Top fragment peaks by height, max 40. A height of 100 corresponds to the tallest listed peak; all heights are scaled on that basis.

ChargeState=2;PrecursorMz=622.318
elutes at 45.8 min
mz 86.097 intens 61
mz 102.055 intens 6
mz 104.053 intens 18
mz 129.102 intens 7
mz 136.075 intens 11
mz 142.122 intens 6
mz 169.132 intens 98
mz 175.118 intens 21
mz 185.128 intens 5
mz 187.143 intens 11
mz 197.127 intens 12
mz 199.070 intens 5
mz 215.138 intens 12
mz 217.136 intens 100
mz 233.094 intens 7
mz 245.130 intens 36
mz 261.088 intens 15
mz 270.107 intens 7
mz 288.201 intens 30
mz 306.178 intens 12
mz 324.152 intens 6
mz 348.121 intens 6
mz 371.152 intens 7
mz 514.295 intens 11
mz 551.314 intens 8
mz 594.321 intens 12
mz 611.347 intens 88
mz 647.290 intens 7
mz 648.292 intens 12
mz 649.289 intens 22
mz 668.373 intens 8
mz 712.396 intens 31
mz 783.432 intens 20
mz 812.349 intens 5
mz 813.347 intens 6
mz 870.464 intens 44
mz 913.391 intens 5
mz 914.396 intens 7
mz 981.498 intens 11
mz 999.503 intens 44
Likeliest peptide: LMESATPPELR
Conf.: 0.99
Modified residues: none | Elemental formula: C53H90N14O18S | Calculated mass: 1242.6278 Da | Cleavages seen: 8 of 10 | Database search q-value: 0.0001 | Organism: Nitrospira moscoviensis | Observed mass: 1242.621 Da
Peak identities:
- a2, 217.136
- y5, 611.347
- immonium L/I, 86.097
- y9, 999.503
- y8, 870.464
- b2, 245.130
- y6, 712.396
- y2, 288.201
- y1, 175.118
- y7, 783.432
- immonium M, 104.053
- internal ME, 261.088
- y5 2+, 306.178
- y5-NH3, 594.321
- y4, 514.295
- y9-H2O, 981.498
- internal ME-CO, 233.094
- internal MES, 348.121
- immonium E, 102.055
- internal PPE, 324.152

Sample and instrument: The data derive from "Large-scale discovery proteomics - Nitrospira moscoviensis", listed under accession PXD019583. Sample from Nitrospira moscoviensis. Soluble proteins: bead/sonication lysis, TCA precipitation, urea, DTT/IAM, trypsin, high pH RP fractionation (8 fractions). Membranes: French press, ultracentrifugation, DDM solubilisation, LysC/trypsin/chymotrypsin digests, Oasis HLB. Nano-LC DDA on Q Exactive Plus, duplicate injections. Experimental condition: run type: fraction series; strain: M-1; genome: NZ_CP011801.1; material: cells; medium: NOB mineral salts medium with nitrite; setting: membrane bioreactor, steady state; extract: soluble protein fraction, high pH reversed-phase fractionated; fraction: high pH fraction 4. Protein digestion was performed with trypsin.